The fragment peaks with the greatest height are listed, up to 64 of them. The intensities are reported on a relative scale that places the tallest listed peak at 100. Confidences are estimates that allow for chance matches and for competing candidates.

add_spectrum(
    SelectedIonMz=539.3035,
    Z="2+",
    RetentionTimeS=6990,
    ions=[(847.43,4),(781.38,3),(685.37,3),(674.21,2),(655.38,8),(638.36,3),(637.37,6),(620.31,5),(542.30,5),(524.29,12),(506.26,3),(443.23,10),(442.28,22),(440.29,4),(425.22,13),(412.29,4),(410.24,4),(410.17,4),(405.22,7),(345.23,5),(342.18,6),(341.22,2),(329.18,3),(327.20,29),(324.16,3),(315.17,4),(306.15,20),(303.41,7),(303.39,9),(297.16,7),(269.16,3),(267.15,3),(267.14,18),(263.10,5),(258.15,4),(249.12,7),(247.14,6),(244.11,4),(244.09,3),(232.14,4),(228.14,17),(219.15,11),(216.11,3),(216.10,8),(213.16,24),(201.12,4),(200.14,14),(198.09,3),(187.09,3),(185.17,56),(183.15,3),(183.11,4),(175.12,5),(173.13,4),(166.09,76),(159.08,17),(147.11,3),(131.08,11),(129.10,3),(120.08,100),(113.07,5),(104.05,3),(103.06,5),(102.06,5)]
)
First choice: VININTVGTF
Chance of being right: 0.99
Alternatives: none found
Modified residues: none
Calculated monoisotopic mass: 1076.5866 Da
Error: +5.4 ppm
Cleavages seen: 7 of 9
Protein: 3-hydroxyacyl-CoA dehydrogenase type-2 (scu, O18404)
Position in protein: 111-120
Taxon: Drosophila melanogaster
Measured neutral mass: 1076.592 Da
Specificity: one end was not made by the enzyme
Order taken from the database: V1-I2, N5-T6
What each peak is: imm(F) (120.08), internal GT-CO (131.08), internal GT (159.08), y1 (166.09), internal TV-CO (173.13), internal TV-H2O (183.11), a2 (185.17), internal NT-H2O (198.09), internal IN-CO (200.14), internal TV (201.12), b2 (213.16), internal NT (216.10), internal IN (228.14), y2-H2O (249.12), internal TVG (258.15), y2 (267.14), internal NTV-H2O (297.16), y3-H2O (306.15), internal NTV (315.17), y3 (324.16), b3 (327.20), internal INT (329.18), internal INI (341.22), internal NIN (342.18), y4-H2O (405.22), a4 (412.29), b4 (440.29), internal NINT (443.23), y5-H2O (506.26), y6-H2O (620.31), b6-H2O (637.37), b6 (655.38), y8-H2O (847.43)

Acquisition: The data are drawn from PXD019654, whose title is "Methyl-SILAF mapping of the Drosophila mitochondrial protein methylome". Taxonomy: Drosophila melanogaster. Digested with trypsin. MS/MS fragmentation: HCD.